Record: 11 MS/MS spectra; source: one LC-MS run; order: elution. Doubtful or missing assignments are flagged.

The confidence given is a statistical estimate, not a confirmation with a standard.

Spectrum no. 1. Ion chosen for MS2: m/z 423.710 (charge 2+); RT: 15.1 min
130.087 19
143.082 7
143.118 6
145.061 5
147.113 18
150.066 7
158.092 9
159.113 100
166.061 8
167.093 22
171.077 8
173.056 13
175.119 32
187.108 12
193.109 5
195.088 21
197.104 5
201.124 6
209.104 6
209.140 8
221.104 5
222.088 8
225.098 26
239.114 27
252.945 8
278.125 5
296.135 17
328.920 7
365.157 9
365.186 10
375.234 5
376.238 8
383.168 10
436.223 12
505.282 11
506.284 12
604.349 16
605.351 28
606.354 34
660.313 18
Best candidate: SVSHASMK (high)
Specificity: one end was not made by the enzyme
Ions assigned: 130.087 (y1-NH3+); 147.113 (y1+); 159.113 (a2+); 187.108 (b2+); 278.125 (SHA-H2O internal); 296.135 (SHA internal); 365.186 (y3+); 383.168 (SHAS internal); 436.223 (y4+); 660.313 (y6+)

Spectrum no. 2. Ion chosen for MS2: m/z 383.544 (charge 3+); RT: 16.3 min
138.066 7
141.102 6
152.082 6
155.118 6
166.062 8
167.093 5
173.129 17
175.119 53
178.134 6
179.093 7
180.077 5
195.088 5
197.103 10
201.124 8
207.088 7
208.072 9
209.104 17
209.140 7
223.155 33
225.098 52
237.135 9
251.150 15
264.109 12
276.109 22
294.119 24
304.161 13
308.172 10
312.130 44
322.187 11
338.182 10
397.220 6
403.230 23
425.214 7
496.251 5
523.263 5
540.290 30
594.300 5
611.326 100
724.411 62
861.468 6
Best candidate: LSSHIAHVER (very high)
Specificity: one end was not made by the enzyme
Ions assigned: 173.129 (a2+); 175.119 (y1+); 197.103 (SH-CO internal); 201.124 (b2+); 207.088 (SH-H2O internal); 209.104 (AH internal); 209.140 (HV-CO internal); 223.155 (HI-CO internal); 225.098 (SH internal); 237.135 (HV internal); 251.150 (HI internal); 294.119 (SSH-H2O internal); 304.161 (y2+); 308.172 (AHV internal); 312.130 (SSH internal); 322.187 (HIA internal); 338.182 (SHI internal); 397.220 (a4+); 403.230 (y3+); 425.214 (b4+); 523.263 (y4-NH3+); 540.290 (y4+); 594.300 (y5-NH3+); 611.326 (y5+); 724.411 (y6+); 861.468 (y7+)

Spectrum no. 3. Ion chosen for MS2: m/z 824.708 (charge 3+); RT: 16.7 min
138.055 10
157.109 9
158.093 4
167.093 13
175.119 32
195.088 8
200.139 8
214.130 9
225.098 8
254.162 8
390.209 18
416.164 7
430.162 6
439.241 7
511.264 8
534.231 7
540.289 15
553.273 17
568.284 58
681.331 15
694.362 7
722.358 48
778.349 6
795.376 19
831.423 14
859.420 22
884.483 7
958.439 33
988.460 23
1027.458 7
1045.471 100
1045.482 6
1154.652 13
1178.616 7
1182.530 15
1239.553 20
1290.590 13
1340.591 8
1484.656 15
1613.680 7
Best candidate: (+57.02)-RPGAEPGHEGSTGHSYNQYSQR (moderate)
Ions assigned: 157.109 (y1-H2O+); 158.093 (y1-NH3+); 167.093 (GH-CO internal); 175.119 (y1+); 195.088 (GH internal); 214.130 (b1+); 225.098 (HS internal); 390.209 (y3+); 439.241 (b4+); 540.289 (a5+); 553.273 (y4+); 568.284 (b5+); 681.331 (y5+); 694.362 (a7+); 722.358 (b7+); 778.349 (y6-NH3+); 795.376 (y6+); 831.423 (a8+); 859.420 (b8+); 958.439 (y7+); 988.460 (b9+); 1045.471 (y8+); 1045.482 (b10+); 1182.530 (y9+); 1239.553 (y10+); 1290.590 (b13+); 1340.591 (y11+); 1484.656 (y13+); 1613.680 (y14+)

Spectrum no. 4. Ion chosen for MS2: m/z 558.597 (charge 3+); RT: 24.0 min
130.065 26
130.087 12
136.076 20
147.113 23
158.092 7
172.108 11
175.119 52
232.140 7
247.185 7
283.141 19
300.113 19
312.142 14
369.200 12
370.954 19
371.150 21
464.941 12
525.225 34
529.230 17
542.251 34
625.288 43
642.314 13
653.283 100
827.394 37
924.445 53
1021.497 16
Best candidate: C(+39.99)RAPGQPPGGALC(+57.02)HGR (moderate)
Ions assigned: 158.092 (y1-NH3+); 175.119 (y1+); 232.140 (y2+); 283.141 (PGQ internal); 300.113 (b2+); 369.200 (y3+); 371.150 (b3+); 525.225 (b5+); 529.230 (y4+); 625.288 (y5-NH3+); 642.314 (y5+); 653.283 (b6+); 827.394 (y8+); 924.445 (y9+); 1021.497 (y10+)

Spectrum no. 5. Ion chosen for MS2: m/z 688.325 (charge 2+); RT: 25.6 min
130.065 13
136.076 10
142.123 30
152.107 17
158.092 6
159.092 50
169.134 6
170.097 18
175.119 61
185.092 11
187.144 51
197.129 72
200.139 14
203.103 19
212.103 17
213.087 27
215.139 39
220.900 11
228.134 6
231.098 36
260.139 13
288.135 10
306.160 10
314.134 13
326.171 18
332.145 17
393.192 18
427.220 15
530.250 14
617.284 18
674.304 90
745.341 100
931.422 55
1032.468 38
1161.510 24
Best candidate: LTETWAGSHSMR (very high)
Specificity: one end was not made by the enzyme
Ions assigned: 158.092 (y1-NH3+); 159.092 (imm. W); 175.119 (y1+); 187.144 (a2+); 197.129 (b2-H2O+); 203.103 (TE-CO internal); 213.087 (TE-H2O internal); 215.139 (b2+); 231.098 (TE internal); 260.139 (TW-CO internal); 288.135 (TW internal); 306.160 (y2+); 314.134 (TET-H2O internal); 326.171 (b3-H2O+); 332.145 (TET internal); 393.192 (y3+); 427.220 (b4-H2O+); 530.250 (y4+); 617.284 (y5+); 674.304 (y6+); 745.341 (y7+); 931.422 (y8+); 1032.468 (y9+); 1161.510 (y10+)

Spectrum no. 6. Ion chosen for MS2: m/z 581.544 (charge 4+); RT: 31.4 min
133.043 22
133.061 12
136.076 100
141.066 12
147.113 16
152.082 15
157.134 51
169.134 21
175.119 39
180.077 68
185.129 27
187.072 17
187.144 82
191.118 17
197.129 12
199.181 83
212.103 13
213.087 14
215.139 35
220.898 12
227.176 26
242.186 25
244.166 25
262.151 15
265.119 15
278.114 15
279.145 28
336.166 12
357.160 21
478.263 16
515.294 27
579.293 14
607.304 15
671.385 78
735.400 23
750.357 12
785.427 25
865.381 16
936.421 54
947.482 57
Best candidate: IAFSDHVHPVC(+57.02)LPDKETTTR (high)
Specificity: one end was not made by the enzyme
Ions assigned: 133.043 (imm. C(cam)); 157.134 (a2+); 175.119 (y1+); 185.129 (b2+); 357.160 (PVC(+57.02) internal); 478.263 (y4+); 607.304 (y5+); 735.400 (y6+); 947.482 (y8+)

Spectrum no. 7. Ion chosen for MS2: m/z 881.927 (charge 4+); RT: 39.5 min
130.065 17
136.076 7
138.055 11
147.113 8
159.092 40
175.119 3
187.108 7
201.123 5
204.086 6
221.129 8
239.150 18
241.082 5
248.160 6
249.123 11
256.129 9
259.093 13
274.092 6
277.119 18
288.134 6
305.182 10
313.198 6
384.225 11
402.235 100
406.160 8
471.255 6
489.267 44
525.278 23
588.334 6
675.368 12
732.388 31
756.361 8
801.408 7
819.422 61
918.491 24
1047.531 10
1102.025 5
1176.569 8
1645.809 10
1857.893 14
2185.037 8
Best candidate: (+57.02)-VRPDSSGHGNTRPINPDWGTFEEVSGSVSPGTK (moderate)
Ions assigned: 147.113 (y1+); 159.092 (imm. W); 187.108 (VS internal); 221.129 (TF-CO internal); 241.082 (EE-H2O internal); 248.160 (y2+); 249.123 (TF internal); 256.129 (PGT internal); 259.093 (EE internal); 277.119 (FE internal); 305.182 (y3+); 313.198 (b2+); 384.225 (y4-H2O+); 402.235 (y4+); 406.160 (FEE internal); 471.255 (y5-H2O+); 489.267 (y5+); 525.278 (b4+); 588.334 (y6+); 675.368 (y7+); 732.388 (y8+); 756.361 (b7+); 801.408 (y9-H2O+); 819.422 (y9+); 918.491 (y10+); 1047.531 (y11+); 1176.569 (y12+); 1645.809 (b15+); 1857.893 (b17+)

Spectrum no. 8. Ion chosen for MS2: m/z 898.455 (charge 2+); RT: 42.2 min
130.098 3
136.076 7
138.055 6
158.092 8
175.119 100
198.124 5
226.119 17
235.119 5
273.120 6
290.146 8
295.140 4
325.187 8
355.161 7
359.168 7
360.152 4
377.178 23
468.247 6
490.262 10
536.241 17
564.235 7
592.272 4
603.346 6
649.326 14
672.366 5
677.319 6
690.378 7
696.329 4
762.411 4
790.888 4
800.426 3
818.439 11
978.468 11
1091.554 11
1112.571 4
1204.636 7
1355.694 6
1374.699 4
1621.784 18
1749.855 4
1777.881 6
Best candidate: KSPQELLC(+57.02)GASLISDR + a sodium ion in place of a proton (+21.982 Da) (site open) (high)
Ions assigned: 158.092 (y1-NH3+); 175.119 (y1+); 198.124 (b2-H2O+); 226.119 (PQ internal); 273.120 (y2-NH3+); 290.146 (y2+); 359.168 (y3-H2O+); 360.152 (y3-NH3+); 377.178 (y3+); 490.262 (y4+); 592.272 (b5+); 603.346 (y5+); 672.366 (y6-H2O+); 690.378 (y6+); 790.888 (y14++); 800.426 (b7-H2O+); 818.439 (b7+); 978.468 (b8+); 1091.554 (y10+); 1204.636 (y11+); 1621.784 (b15+)

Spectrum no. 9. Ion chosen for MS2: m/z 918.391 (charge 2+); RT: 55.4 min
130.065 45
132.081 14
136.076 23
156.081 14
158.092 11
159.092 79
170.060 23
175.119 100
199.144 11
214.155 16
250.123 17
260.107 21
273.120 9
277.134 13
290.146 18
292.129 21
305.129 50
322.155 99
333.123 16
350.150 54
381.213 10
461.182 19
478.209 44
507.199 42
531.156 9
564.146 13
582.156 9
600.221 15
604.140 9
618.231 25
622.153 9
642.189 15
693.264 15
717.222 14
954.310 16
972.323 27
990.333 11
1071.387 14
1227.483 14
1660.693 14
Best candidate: WYQIGVVSWGEGC(+57.02)DR + an aluminium ion in place of three protons (+23.958 Da) (site open) (high)
Ions assigned: 136.076 (imm. Y); 158.092 (y1-NH3+); 159.092 (imm. W); 175.119 (y1+); 199.144 (VV internal); 273.120 (y2-NH3+); 290.146 (y2+); 292.129 (YQ internal); 322.155 (a2+); 350.150 (b2+); 461.182 (b3-NH3+); 478.209 (b3+); 507.199 (y4+); 642.189 (y5-H2O+); 717.222 (y6+); 972.323 (y8-H2O+); 990.333 (y8+); 1071.387 (y9-H2O+); 1227.483 (y11-H2O+)

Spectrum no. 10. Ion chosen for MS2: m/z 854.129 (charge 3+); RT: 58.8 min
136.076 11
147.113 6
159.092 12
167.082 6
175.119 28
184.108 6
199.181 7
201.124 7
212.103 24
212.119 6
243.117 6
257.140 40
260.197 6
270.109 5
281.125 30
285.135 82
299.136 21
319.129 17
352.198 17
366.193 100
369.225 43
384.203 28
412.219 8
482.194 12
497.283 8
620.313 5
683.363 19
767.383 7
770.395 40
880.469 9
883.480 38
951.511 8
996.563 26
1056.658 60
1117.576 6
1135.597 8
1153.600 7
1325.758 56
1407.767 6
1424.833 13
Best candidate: APSNLHFLATTPNSLLISWQPPR (very high)
Specificity: one end was not made by the enzyme
Ions assigned: 159.092 (imm. W); 175.119 (y1+); 281.125 (PSN-H2O internal); 299.136 (PSN internal); 352.198 (y3-NH3+); 369.225 (y3+); 412.219 (PSNL internal); 497.283 (y4+); 620.313 (b6+); 683.363 (y5+); 767.383 (b7+); 770.395 (y6+); 880.469 (b8+); 883.480 (y7+); 951.511 (b9+); 996.563 (y8+); 1135.597 (b11-H2O+); 1153.600 (b11+); 1407.767 (y12+)

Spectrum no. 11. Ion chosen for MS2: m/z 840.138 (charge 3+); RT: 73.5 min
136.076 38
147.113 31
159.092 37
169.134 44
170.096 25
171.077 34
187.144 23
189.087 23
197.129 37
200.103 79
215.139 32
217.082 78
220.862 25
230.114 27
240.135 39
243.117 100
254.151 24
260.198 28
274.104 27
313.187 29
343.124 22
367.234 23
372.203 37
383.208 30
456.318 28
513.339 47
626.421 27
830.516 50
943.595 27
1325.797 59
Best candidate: TDGSFTTILEKPVWLGFLGPVIK (high)
Specificity: one end was not made by the enzyme
Ions assigned: 147.113 (y1+); 159.092 (imm. W); 169.134 (PV-CO internal); 187.144 (TI-CO internal); 189.087 (a2+); 197.129 (PV internal); 215.139 (TI internal); 217.082 (b2+); 254.151 (GPV internal); 260.198 (y2+); 274.104 (b3+); 343.124 (b4-H2O+); 367.234 (LGPV internal); 383.208 (PVW internal); 456.318 (y4+); 513.339 (y5+); 626.421 (y6+); 830.516 (y8+); 943.595 (y9+); 1325.797 (y12+)

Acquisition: The sample material stems from Equus caballus. Conditions of this sample: material: synovial fluid; health: osteoarthritis; extract: ProteoMiner low-abundance protein enrichment, on-bead tryptic digest. Protein digestion was performed with trypsin. MS used: Q Exactive.